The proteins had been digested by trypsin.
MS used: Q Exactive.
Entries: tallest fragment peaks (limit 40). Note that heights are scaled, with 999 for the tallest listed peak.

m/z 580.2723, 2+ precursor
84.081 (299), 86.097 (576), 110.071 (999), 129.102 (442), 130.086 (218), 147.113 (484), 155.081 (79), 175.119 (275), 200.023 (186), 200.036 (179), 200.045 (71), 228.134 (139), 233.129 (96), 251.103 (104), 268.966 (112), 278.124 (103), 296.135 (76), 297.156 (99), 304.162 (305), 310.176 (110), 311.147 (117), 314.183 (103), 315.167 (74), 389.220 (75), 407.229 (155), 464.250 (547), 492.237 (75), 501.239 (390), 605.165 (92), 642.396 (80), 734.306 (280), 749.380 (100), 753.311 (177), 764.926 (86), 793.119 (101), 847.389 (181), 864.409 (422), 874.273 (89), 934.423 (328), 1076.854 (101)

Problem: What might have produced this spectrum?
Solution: {"SAHN[Deamidated]DAVGPYK": "98%"}

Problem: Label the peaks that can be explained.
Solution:
84.081 → Imm-K-NH3
110.071 → Imm-H
129.102 → y1-H2O
130.086 → y1-NH3
147.113 → y1
155.081 → internal GP
228.134 → internal AVG
278.124 → b3-H2O
296.135 → b3
310.176 → y2
389.220 → y3-H2O
407.229 → y3
464.250 → y4
492.237 → y9-H2O^2
501.239 → y9^2
749.380 → y7
753.311 → b8
847.389 → y8-NH3
864.409 → y8